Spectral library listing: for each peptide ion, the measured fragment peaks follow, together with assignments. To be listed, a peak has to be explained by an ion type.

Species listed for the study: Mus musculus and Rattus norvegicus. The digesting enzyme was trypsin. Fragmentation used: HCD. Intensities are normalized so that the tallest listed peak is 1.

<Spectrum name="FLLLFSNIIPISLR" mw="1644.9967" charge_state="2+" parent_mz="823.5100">
<mass>120.08 173.13 175.12 183.11 199.18 200.14 201.12 202.08 227.18 228.14 233.17 261.16 288.20 358.21 374.25 487.33 568.35 585.37 698.46 811.54 925.59 1012.62 1159.69 1160.69 1272.77</mass>
<rel_int>0.57 0.07 0.27 0.05 0.19 0.06 0.13 0.07 0.17 0.07 0.47 1.00 0.06 0.07 0.47 0.07 0.15 0.76 0.35 0.14 0.19 0.59 0.48 0.58 0.09</rel_int>
<label>"imm(F)" "internal IS-CO" "y_1" "internal IS-H2O" "internal LL-CO" "internal NI-CO" "internal IS" "internal SN" "internal LL" "internal NI" "a_2" "b_2" "y_2" "y_3-NH3" "b_3" "b_4" "y_5-NH3" "y_5" "y_6" "y_7" "y_8" "y_9" "y_10" "y_10 M+1" "y_11"</label>
</Spectrum>
Assignment confidence: firm, 99%

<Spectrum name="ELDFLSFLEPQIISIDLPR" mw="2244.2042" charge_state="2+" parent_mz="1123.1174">
<mass>120.08 175.12 215.14 225.12 226.12 233.17 235.11 243.13 261.16 263.10 272.17 330.18 340.15 348.19 358.16 376.19 385.26 477.24 487.22 500.29 505.23 600.30 687.34 700.40 813.49 834.39 835.40 852.43 1151.68 1152.69 1280.73 1281.72 1393.80 1394.81 1627.90</mass>
<rel_int>0.46 0.09 0.08 0.11 0.07 0.09 0.16 0.08 0.06 0.16 0.20 0.08 0.21 0.08 0.27 0.12 0.42 0.13 0.17 0.14 0.15 0.08 0.10 0.19 0.11 0.07 0.08 0.08 0.98 1.00 0.27 0.34 0.19 0.26 0.07</rel_int>
<label>"imm(F)" "y_1" "a_2" "b_2-H2O" "internal PQ" "internal FL-CO" "internal SF" "b_2" "internal FL" "internal DF" "y_2" "internal FLS-H2O" "b_3-H2O" "internal FLS" "b_3" "internal LDF" "y_3" "a_4" "b_4-H2O" "y_4" "b_4" "b_5-H2O" "b_6-H2O" "y_6" "y_7" "b_7-H2O" "b_7-H2O M+1" "b_7" "y_10" "y_10 M+1" "y_11" "y_11 M+1" "y_12" "y_12 M+1" "y_14"</label>
</Spectrum>
Assignment confidence: firm, 99%

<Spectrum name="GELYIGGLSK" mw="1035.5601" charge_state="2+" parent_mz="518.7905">
<mass>102.06 129.10 130.09 136.08 143.12 147.11 159.08 171.11 187.07 201.12 216.14 228.14 234.15 249.16 272.16 277.16 300.16 315.17 391.20 404.25 461.27 574.36 737.42 850.50</mass>
<rel_int>0.14 0.57 0.35 0.78 0.08 0.42 0.55 0.12 0.75 0.09 0.30 0.16 0.87 0.50 0.08 0.22 0.43 0.09 0.11 0.18 0.96 1.00 0.85 0.35</rel_int>
<label>"imm(E)" "y_1-H2O" "y_1-NH3" "imm(Y)" "internal IG-CO" "y_1" "a_2" "internal IG" "b_2" "internal LS" "y_2-H2O" "internal IGG" "y_2" "internal LY-CO" "a_3" "internal LY" "b_3" "internal GGLS" "internal YIGG" "y_4" "y_5" "y_6" "y_7" "y_8"</label>
</Spectrum>
Assignment confidence: firm, 99%

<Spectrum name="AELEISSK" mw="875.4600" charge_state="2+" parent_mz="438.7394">
<mass>102.06 129.10 130.09 147.11 173.09 173.13 175.07 201.09 201.12 215.14 216.14 234.15 243.13 321.18 354.16 372.18 434.26 563.30 676.39 787.43 805.44</mass>
<rel_int>0.42 0.42 0.19 0.28 1.00 0.16 0.07 0.60 0.12 0.20 0.05 0.25 0.31 0.55 0.05 0.05 0.43 0.35 0.74 0.05 0.06</rel_int>
<label>"imm(E)" "y_1-H2O" "y_1-NH3" "y_1" "a_2" "internal IS-CO" "internal SS" "b_2" "internal IS" "internal EL-CO" "y_2-H2O" "y_2" "internal EL" "y_3" "internal ELE-H2O" "internal ELE" "y_4" "y_5" "y_6" "y_7-H2O" "y_7"</label>
</Spectrum>
Assignment confidence: firm, 99%

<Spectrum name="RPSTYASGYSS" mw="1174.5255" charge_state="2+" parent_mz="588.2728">
<mass>106.05 136.08 175.07 193.08 193.10 221.09 251.10 254.16 308.13 338.14 338.68 373.19 395.16 401.70 442.24 535.75 605.31 648.35 676.34 735.38 745.36 763.37 792.40 802.39 820.40 955.47 983.46 1070.50</mass>
<rel_int>0.19 1.00 0.22 0.42 0.04 0.03 0.10 0.03 0.09 0.06 0.03 0.13 0.04 0.09 0.04 0.03 0.12 0.08 0.13 0.08 0.05 0.17 0.12 0.04 0.96 0.54 0.42 0.06</rel_int>
<label>"y_1" "imm(Y)" "y_2-H2O" "y_2" "internal GY-CO" "internal GY" "internal YS" "b_2" "internal SGY" "y_3-H2O" "b_6++" "b_7-H2O++" "y_4-H2O" "b_8-H2O++" "b_4" "b_10++" "b_5" "a_6" "b_6" "a_7" "b_7-H2O" "b_7" "a_8" "b_8-H2O" "b_8" "a_9" "b_9" "b_10"</label>
</Spectrum>
Assignment confidence: firm, 99%

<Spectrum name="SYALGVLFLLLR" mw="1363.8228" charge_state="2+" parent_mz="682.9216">
<mass>120.08 136.08 157.13 158.09 175.12 185.13 199.18 207.11 223.11 227.18 235.11 242.15 251.10 261.16 270.18 271.18 288.20 304.13 322.14 341.22 374.25 383.27 384.26 401.29 435.23 464.25 474.24 487.33 492.25 514.37 573.31 661.44 774.53 873.59 930.62 1043.70 1114.74</mass>
<rel_int>0.04 0.13 0.10 0.02 0.19 0.05 0.02 0.02 0.98 0.03 0.03 0.06 0.85 0.06 0.04 0.04 0.10 0.03 0.65 0.03 0.06 0.02 0.03 0.10 0.02 0.03 0.09 0.02 0.03 0.12 0.03 0.32 0.53 0.18 1.00 0.33 0.32</rel_int>
<label>"imm(F)" "imm(Y)" "internal AL-CO" "y_1-NH3" "y_1" "internal AL" "internal LL-CO" "internal YA-CO" "a_2" "internal LL" "internal YA" "internal ALG" "b_2" "internal LF" "internal LGV" "y_2-NH3" "y_2" "b_3-H2O" "b_3" "internal ALGV" "internal LFL" "internal LGVL" "y_3-NH3" "y_3" "b_4" "a_5" "b_5-H2O" "internal LFLL" "b_5" "y_4" "b_6-H2O" "y_5" "y_6" "y_7" "y_8" "y_9" "y_10"</label>
</Spectrum>
Assignment confidence: firm, 99%